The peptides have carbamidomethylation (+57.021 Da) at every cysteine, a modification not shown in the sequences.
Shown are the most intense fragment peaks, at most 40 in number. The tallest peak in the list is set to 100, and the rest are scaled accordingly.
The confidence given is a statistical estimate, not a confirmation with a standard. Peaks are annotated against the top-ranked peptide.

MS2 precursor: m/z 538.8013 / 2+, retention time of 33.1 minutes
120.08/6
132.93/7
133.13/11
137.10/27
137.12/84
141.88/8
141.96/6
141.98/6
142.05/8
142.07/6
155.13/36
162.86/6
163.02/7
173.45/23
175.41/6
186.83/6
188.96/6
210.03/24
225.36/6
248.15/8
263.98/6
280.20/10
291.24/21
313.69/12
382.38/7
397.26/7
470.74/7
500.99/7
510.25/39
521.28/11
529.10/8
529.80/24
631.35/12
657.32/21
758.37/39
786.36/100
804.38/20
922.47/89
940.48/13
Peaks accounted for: 120.08 (imm F); 137.12 (y1-H2O); 155.13 (y1); 280.20 (b2); 291.24 (y2); 510.25 (b4); 529.80 (parent-H2O++); 657.32 (b5); 758.37 (a6); 786.36 (b6); 922.47 (b7)
Top candidate: LR(+10)DDFEK(+8)K(+8), confident
Modified residues: a heavy SILAC label on R2, a heavy SILAC label on K7 and a heavy SILAC label on K8 | Elemental formula: C28[13C]18H75N5[15N]8O15 | Calculated monoisotopic mass: 1075.5872 Da | Error: +0.8 ppm | Intensity explained: 63% | Bonds covered: 5 of 7 | Protein match: Thyroid hormone receptor-associated protein 3 (THRAP3, Q9Y2W1) | Location: 414-421 | Taxon: Homo sapiens | Observed mass: 1075.588 Da

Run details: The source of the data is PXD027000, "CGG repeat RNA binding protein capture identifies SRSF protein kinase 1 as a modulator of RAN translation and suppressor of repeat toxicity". Sample from Homo sapiens. Sample conditions: strain: HEK293T; material: cells; extract: FLAG pull-down of PP7-tagged RNA. Peptides were produced with trypsin as the protease. Measured on Orbitrap Fusion (HCD).